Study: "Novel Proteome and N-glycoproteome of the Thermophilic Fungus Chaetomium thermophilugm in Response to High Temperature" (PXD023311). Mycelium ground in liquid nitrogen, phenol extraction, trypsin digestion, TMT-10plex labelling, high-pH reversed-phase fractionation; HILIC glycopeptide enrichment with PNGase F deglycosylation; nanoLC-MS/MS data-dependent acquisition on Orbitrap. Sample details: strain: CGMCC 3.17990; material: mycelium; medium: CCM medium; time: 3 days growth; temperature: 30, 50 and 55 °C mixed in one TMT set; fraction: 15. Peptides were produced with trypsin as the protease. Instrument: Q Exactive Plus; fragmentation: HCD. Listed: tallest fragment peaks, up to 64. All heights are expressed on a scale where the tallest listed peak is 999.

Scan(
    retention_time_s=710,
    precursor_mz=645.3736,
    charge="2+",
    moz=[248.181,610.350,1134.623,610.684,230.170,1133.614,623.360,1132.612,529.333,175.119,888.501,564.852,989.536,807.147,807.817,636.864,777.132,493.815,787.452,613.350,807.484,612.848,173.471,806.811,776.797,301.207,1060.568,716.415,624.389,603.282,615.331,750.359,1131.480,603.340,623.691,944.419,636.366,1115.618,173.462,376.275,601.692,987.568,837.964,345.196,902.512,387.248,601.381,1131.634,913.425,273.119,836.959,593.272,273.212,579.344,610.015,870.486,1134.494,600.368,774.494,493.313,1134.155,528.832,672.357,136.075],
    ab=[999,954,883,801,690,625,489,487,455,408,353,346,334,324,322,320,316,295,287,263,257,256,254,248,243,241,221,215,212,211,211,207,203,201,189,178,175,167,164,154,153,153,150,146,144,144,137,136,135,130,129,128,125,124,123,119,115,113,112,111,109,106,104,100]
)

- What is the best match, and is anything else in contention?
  {"(+229.16)-ASNTLATVQR": 0.99}

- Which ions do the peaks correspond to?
  175.119 y1 | 230.170 cleaved tag | 273.212 a1 | 301.207 b1 | 636.366 prec-H2O++ | 636.864 prec-NH3++ | 716.415 b5 | 787.452 b6 | 870.486 b7-H2O | 888.501 b7 | 902.512 y8 | 987.568 b8 | 989.536 y9 | 1115.618 b9

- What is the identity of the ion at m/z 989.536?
  For m/z 989.536, the assignment is y9: the last 9 residues (SNTLATVQR), charge 1+.